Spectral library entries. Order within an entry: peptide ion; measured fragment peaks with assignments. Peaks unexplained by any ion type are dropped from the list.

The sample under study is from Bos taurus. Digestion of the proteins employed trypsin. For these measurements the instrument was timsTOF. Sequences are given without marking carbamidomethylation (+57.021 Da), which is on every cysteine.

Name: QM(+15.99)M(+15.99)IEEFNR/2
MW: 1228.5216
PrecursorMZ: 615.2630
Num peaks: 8
406.106 70 b3-NH3
436.230 20 y3
477.714 16 y7(2+)
565.269 51 y4
647.251 20 b5-H2O
694.310 100 y5
807.390 84 y6
954.427 50 y7
Chance of being right: 0.99

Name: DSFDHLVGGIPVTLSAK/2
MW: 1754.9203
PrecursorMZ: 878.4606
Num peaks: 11
519.312 3 y5
602.215 6 b5
715.301 9 b6
715.430 7 y7
885.535 2 y9
928.411 2 b9
942.559 6 y10
1041.482 2 b10
1041.623 3 y11
1291.761 3 y13
1755.915 100 prec
Chance of being right: 0.99

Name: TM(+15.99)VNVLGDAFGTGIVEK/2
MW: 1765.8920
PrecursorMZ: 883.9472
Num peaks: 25
249.090 9 b2
258.140 4 y2-H2O
313.182 9 int(VNV)
348.156 9 b3
434.202 5 a4
460.218 9 int(M(+15.99)VNV)
462.197 28 b4
544.238 4 b5-NH3
545.324 9 y5
561.265 71 b5
656.328 16 b6-H2O
674.348 40 b6
703.389 30 y7
713.362 6 b7-H2O
731.371 6 b7
833.420 6 y16(2+)
850.462 21 y8
874.945 5 prec-H2O(2+)
921.497 18 y9
1036.517 9 y10
1093.540 100 y11
1206.633 42 y12
1305.688 10 y13
1419.750 9 y14
1766.883 46 prec
Chance of being right: 0.99

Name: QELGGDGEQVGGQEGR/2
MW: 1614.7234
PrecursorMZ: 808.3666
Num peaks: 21
230.113 4 a2
343.194 3 a3
361.176 3 y3
371.193 6 b3
471.229 3 y4-H2O
582.245 2 b6-H2O
583.229 10 b6-NH3
603.281 14 y6
614.265 2 y13-H2O(2+)
679.810 8 y14(2+)
702.353 14 y7
812.407 2 y8-H2O
830.408 14 y8
897.343 2 b9-NH3
996.432 8 b10-NH3
1016.475 4 y10
1131.499 3 y11
1132.499 3 y11+i
1245.535 9 y13
1341.620 2 y14-NH3
1615.726 100 prec
Chance of being right: 0.99

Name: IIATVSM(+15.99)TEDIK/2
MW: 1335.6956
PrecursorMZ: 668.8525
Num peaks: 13
298.209 13 b3
375.219 21 y3
381.239 11 b4-H2O
493.159 8 int(M(+15.99)TED)
605.310 18 y5
688.346 11 y6-CH4SO
775.378 19 y7-CH4SO
839.373 72 y7
938.445 50 y8
1039.487 69 y9
1046.529 35 y10-CH4SO
1059.501 13 b10-H2O
1110.526 100 y10
Chance of being right: 0.99